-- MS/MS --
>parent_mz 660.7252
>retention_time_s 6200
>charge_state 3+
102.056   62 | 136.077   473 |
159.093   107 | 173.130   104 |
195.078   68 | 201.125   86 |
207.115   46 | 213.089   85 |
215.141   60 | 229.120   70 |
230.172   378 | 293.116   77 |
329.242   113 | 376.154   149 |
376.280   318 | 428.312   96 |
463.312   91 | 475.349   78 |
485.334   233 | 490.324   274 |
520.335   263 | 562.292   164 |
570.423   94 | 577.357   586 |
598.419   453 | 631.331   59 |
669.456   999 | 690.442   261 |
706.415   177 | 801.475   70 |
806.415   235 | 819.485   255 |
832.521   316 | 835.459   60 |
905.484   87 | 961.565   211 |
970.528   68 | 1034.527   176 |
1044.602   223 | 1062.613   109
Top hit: [TMT6plex]-VVGIAYETVELSNK[TMT6plex]
Match confidence: 99%
Modifications: a TMT 6/10/11-plex tag on the N-terminus and a TMT 6/10/11-plex tag on K14 | Formula: C84[13C]8H152N18[15N]2O27 | Bonds covered: 13 of 13 | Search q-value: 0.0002 | From protein: Alanine dehydrogenase (Dhaf_2068, B8FRW7) | Residues: 112-125 | Organism: Desulfitobacterium hafniense | Stretches of unproven order: none
Ion assignments: 102.056 -> Imm-E; 136.077 -> Imm-Y; 173.130 -> TV-CO internal; 201.125 -> TV internal; 229.120 -> VE internal; 230.172 -> tag ion; 293.116 -> YE internal; 329.242 -> b1; 376.280 -> y1; 428.312 -> b2; 485.334 -> b3; 490.324 -> y2; 570.423 -> a4; 577.357 -> y3; 598.419 -> b4; 669.456 -> b5; 690.442 -> y4; 801.475 -> y5-H2O; 819.485 -> y5; 832.521 -> b6; 961.565 -> b7; 1044.602 -> b8-H2O; 1062.613 -> b8
Probable co-eluting peptide: [TMT6plex]-NM[Oxidation]APFVELEWGSK[TMT6plex] (3+), giving 463.312 -> y2; 520.335 -> y3; 562.292 -> b3; 706.415 -> y4; 806.415 -> b5; 835.459 -> y5; 905.484 -> b6; 1034.527 -> b7

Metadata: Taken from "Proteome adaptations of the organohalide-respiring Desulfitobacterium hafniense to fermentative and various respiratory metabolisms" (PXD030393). The sample originates from Desulfitobacterium hafniense DCB-2. The sample: strain: DCB-2; material: cells; extract: OFF-Gel peptide fraction; fraction: 02. Proteolysis was carried out with trypsin. Setup: Orbitrap Fusion Lumos, HCD.